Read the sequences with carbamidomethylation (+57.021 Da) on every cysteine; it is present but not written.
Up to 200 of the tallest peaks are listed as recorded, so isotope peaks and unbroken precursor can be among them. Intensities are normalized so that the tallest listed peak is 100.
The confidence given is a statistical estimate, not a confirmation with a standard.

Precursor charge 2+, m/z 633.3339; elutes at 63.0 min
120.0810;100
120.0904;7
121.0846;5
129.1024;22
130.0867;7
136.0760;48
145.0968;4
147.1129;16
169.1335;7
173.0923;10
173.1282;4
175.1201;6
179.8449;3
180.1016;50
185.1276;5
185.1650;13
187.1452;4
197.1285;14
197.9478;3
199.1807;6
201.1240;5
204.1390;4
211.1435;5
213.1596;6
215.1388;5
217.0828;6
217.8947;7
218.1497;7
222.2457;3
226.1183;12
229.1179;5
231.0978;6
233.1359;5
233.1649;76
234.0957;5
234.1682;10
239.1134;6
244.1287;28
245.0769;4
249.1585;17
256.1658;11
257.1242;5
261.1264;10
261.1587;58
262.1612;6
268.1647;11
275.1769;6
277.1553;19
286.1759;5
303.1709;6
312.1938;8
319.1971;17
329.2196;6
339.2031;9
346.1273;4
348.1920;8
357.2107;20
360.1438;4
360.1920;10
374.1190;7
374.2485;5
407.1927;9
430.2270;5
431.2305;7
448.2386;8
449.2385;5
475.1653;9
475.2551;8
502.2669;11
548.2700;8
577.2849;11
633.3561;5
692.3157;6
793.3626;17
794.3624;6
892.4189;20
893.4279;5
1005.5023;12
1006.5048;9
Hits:
* FLIVTDEETAK: 99%
Modifications: none
Monoisotopic mass: 1264.6551 Da
Precursor mass error: -1.4 ppm
Bonds covered: 9 of 10
Source protein: tRNA-modifying protein YgfZ (PMI2017, B4F0N5)
Organism: Proteus mirabilis
Matched peaks: F immonium = 120.0810, a2 = 233.1649, b2 = 261.1587, y1-H2O = 129.1024, y8 = 892.4189, y3 = 319.1971, y7 = 793.3626, y1 = 147.1129, IV-CO internal = 185.1650, y9 = 1005.5023, y5 = 577.2849, a2 isotope = 234.1682, TA internal = 173.0923, TDEE internal = 475.1653, y9 isotope = 1006.5048, y4 = 448.2386, y2 = 218.1497, y1-NH3 = 130.0867, DEE internal = 374.1190, y6 = 692.3157, ET internal = 231.0978, IV internal = 213.1596, b2 isotope = 262.1612, y7 isotope = 794.3624, TD internal = 217.0828, F immonium isotope = 121.0846, y8 isotope = 893.4279, y2-NH3 = 201.1240, b3 = 374.2485, y4-H2O = 430.2270, TA-CO internal = 145.0968, DE internal = 245.0769

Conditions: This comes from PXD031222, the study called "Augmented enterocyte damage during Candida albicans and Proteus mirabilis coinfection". Organisms in this study: Candida albicans and Proteus mirabilis HI4320. Recorded for this sample: strain: HI4320; medium: KBM cell culture medium; treatment: none (unconditioned medium); time: 5 h. enzyme=trypsin. The instrument in this experiment was Q Exactive HF.